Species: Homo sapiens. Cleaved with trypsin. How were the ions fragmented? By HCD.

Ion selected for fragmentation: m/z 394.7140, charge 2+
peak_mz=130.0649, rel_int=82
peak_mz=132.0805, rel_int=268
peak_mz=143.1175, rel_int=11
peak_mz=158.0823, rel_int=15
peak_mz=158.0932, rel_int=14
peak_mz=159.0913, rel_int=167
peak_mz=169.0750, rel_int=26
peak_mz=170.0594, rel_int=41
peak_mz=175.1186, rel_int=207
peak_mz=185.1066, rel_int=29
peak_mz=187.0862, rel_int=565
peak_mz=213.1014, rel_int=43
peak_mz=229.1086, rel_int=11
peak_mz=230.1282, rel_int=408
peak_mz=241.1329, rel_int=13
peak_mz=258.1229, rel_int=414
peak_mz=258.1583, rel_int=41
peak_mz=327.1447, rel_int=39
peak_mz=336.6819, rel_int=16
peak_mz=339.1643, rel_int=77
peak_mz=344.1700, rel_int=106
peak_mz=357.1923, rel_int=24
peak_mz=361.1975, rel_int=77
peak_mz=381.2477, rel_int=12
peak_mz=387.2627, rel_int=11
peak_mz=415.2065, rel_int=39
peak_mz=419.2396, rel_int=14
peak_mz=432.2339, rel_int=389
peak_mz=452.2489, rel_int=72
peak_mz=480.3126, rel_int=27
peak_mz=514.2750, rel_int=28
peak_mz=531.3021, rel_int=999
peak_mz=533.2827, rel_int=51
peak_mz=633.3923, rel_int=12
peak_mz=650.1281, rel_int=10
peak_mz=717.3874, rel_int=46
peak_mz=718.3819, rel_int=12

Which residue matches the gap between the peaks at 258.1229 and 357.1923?
The difference is 99.0694, which corresponds to valine (V), residue mass 99.0684.

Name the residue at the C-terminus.
R (arginine).

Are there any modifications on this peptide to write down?
Nope.

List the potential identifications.
1. AWVAWR 99%

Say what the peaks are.
175.12 [y1]; 361.20 [y2]; 432.23 [y3]; 531.30 [y4]; 717.39 [y5]; 258.12 [b2]; 357.19 [b3]; 158.09 [y1-NH3]; 344.17 [y2-NH3]; 415.21 [y3-NH3]; 514.28 [y4-NH3]; 230.13 [a2]; 159.09 [Imm-W]

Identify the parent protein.
Lysozyme C (LYZ, P61626), residues 126 to 131.